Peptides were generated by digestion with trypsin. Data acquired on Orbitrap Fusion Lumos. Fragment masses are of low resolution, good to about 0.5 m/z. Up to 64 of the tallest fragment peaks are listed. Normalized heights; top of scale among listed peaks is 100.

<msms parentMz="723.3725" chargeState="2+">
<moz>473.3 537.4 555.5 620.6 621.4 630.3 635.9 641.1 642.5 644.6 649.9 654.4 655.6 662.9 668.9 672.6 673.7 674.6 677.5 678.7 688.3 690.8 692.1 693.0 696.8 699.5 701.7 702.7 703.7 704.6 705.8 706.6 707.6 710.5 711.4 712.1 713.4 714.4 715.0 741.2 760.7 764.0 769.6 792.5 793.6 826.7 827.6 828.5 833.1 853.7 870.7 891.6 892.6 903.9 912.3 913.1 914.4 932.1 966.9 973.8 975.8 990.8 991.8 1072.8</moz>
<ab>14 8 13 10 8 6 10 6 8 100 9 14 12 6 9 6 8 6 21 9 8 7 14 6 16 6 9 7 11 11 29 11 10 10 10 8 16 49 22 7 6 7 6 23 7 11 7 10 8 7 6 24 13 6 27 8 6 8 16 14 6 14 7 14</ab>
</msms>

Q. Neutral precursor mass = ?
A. M = (m/z − 1.00728) × 2 = 1444.730 Da.

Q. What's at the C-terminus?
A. That is arginine (R).

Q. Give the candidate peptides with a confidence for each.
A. ASPAEVVDGFVQAR [confident, 99%]

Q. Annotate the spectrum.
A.
473.3	y4
537.4	b6-H2O
555.5	b6
620.6	y5
644.6	y12^2
654.4	b7
677.5	y6
678.7	y6 13C
714.4	precursor-H2O^2
769.6	b8
792.5	y7
793.6	y7 13C
826.7	b9
827.6	b9 13C
891.6	y8
892.6	y8 13C
973.8	b10 or y9-NH3
990.8	y9
991.8	y9 13C
1072.8	b11

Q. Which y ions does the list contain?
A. y4, y5, y6, y7, y8, y9 and y12.

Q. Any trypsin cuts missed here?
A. No site was missed.

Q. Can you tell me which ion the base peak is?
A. m/z 644.6, ion y12^2, the last 12 residues (PAEVVDGFVQAR), charge 2+.

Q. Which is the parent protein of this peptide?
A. Glucosidase II subunit alpha (SELMODRAFT_169507, D8R936), residues 53 to 66.